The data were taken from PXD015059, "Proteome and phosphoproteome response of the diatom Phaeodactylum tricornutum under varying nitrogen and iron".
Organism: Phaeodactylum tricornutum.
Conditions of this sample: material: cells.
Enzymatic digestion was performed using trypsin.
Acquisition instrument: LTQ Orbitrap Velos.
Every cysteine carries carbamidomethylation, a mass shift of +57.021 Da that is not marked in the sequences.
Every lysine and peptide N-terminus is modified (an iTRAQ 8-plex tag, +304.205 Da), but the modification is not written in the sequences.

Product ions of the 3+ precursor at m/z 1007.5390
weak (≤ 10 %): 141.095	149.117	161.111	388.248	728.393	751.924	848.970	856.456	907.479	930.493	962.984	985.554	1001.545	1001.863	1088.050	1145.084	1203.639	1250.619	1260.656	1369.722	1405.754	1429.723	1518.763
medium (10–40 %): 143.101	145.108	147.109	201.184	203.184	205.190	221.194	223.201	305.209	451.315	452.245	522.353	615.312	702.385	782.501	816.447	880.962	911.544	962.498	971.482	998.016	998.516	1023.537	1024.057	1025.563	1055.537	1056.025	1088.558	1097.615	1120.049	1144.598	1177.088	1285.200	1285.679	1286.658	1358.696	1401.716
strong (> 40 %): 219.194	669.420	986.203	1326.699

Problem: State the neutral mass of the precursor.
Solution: 3019.595 Da, found by subtracting 1.00728 from the m/z and multiplying the difference by 3.

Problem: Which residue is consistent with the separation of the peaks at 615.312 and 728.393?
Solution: Subtraction gives 113.081, which matches the residue mass of leucine or isoleucine (L/I) (113.084).

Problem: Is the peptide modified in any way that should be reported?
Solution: Yes - oxidation on M1.

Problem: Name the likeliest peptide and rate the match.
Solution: M(+15.99)YIQDKVEEYADEIFAK
Estimated probability: 0.99

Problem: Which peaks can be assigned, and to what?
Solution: y1 (451.315), y2 (522.353), y3 (669.420), y4 (782.501), y5 (911.544), y7 (1097.615), y8 (1260.656), y10 (1518.763), y12 2+ (1025.563), y15 2+ (1203.639), y16 2+ (1285.200), b1 (452.245), b2 (615.312), b3 (728.393), b4 (856.456), b5 (971.482), b6 2+ (702.385), b7 2+ (751.924), b8 2+ (816.447), b9 2+ (880.962), b10 2+ (962.498), b11 2+ (998.016), b12 2+ (1055.537), b13 2+ (1120.049), b5-CH4SO (907.479), prec-CH4SO 3+ (986.203), prec-H2O 3+ (1001.545), prec-NH3 3+ (1001.863), whole tag (305.209), b11 2+ iso1 (998.516)

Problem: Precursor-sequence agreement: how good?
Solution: Since the calculated m/z is 1007.5400, the error works out to -1.0 ppm.

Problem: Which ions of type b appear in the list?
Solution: b1, b2, b3, b4, b5, b6, b7, b8, b9, b10, b11, b12 and b13.

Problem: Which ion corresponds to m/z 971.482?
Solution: The identity of the m/z 971.482 peak is b5: the first 5 residues (MYIQD), charge 1+.

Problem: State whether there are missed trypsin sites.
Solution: 1; cleavage was missed after K6.